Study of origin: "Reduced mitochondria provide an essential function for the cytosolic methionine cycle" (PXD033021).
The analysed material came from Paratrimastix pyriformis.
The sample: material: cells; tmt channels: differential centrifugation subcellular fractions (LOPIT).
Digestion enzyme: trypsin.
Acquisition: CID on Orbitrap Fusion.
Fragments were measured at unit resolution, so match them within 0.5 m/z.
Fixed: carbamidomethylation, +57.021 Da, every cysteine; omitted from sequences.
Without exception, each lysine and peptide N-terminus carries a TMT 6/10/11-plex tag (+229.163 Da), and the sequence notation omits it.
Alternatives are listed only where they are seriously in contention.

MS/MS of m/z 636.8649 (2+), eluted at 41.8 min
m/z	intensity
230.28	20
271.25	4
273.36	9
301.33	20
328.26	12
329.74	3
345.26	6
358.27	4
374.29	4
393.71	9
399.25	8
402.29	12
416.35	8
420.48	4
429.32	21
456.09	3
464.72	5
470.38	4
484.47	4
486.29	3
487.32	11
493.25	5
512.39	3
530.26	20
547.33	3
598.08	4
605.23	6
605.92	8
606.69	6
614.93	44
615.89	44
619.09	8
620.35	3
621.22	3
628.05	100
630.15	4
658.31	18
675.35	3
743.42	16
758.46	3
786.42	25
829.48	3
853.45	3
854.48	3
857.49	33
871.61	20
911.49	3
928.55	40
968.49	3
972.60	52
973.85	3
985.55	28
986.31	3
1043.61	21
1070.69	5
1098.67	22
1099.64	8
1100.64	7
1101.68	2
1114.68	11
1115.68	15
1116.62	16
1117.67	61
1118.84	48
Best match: ATQQQAAGLR, probability 99%
Modified residues: only the fixed ones
Explained intensity: 55%
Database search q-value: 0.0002
Source protein: Structural maintenance of chromosomes protein (PAPYR_1950, A0ABQ8UV10)
Protein positions: 794-803
Measured neutral mass: 1271.715 Da
Order not fixed by the main ion series: none
Peak labels:
271.25: y2-NH3
273.36: a1
301.33: b1
328.26: y3-NH3
345.26: y3
374.29: a2
399.25: y4-NH3
402.29: b2
416.35: y4
470.38: y5-NH3
487.32: y5
512.39: b3-H2O
530.26: b3
628.05: precursor-H2O++
658.31: b4
743.42: y7
758.46: a5
786.42: b5
829.48: a6
853.45: y8-H2O
854.48: y8-NH3
857.49: b6
871.61: y8
911.49: b7-NH3
928.55: b7
968.49: b8-NH3
972.60: y9
985.55: b8
1070.69: a9
1098.67: b9
1099.64: b9 M+1